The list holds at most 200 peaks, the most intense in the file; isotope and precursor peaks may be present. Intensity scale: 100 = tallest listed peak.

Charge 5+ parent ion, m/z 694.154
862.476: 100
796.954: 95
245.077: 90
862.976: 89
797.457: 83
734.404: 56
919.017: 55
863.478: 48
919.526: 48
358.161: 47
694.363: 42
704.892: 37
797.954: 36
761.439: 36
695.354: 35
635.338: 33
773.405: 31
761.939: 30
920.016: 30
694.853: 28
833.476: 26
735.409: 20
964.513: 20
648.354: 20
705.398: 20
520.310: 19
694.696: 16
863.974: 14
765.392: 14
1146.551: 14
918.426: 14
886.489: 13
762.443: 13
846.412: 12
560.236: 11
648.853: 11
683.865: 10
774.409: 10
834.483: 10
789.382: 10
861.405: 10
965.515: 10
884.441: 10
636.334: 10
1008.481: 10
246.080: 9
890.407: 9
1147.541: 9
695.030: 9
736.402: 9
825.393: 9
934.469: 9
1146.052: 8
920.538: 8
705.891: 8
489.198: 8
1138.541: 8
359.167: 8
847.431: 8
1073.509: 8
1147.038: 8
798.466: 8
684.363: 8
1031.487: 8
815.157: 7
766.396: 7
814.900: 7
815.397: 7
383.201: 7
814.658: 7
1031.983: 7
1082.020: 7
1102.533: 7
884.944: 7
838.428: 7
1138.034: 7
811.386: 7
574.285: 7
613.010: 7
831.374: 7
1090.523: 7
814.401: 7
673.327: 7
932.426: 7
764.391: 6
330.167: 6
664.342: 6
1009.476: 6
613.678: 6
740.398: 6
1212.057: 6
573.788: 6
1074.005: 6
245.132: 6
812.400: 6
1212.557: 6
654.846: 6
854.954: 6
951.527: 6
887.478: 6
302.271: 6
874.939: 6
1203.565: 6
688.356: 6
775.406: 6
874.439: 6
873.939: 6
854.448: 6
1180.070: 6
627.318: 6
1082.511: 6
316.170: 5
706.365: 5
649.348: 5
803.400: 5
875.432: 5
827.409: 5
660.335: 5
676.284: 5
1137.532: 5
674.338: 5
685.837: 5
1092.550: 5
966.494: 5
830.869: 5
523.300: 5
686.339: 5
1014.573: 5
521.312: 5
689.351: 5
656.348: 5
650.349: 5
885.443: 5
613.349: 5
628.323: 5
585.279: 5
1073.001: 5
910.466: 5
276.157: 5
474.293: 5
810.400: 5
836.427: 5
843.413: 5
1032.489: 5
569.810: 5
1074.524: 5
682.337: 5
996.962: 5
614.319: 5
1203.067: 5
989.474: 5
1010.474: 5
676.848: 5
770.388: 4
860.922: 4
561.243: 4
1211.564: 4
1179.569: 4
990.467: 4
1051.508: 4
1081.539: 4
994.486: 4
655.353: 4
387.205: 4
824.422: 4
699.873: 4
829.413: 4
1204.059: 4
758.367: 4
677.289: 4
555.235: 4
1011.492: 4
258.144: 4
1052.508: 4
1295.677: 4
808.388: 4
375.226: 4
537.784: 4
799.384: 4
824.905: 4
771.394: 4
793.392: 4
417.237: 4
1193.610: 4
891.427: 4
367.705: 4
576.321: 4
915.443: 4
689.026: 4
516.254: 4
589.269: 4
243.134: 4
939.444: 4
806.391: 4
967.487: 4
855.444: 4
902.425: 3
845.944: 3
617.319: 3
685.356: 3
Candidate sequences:
1. VINDNFGIKEALMTTVHAM(ox)TATQMVVDGTSKK | 0.80
2. VINDNFGIKEALM(ox)TTVHAMTATQMVVDGTSKK | 0.05
Organism: Ectocarpus siliculosus
Ions assigned, assuming the first:
- y5, 520.31
- y6, 635.34
- y7, 734.40
- y7^2, 367.71
- y8, 833.48
- y8^2, 417.24
- y9, 964.51
- y11, 1193.61
- y16^2, 860.92
- y16^3, 574.29
- y17^2, 910.47
- y19^2, 1011.49
- y31^5, 674.34
- b15^2, 824.42
- y6-18, 617.32
- y10-18^2, 537.78
- b14-17^2, 765.39
- b22-17^2, 1179.57
- y5 13C, 521.31
- y7 13C, 735.41
- y8 13C, 834.48
- y9 13C, 965.52
- b22-17^2 13C, 1180.07

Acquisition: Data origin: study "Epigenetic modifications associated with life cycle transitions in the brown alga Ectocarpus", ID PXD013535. The biological material was derived from Ectocarpus siliculosus. Conditions of this sample: strain: Ec32; material: histones from isolated nuclei; extract: acid-extracted histones, SDS-PAGE gel band, protease digest. The proteins were cleaved with trypsin. These are HCD spectra acquired on Q Exactive HF-X.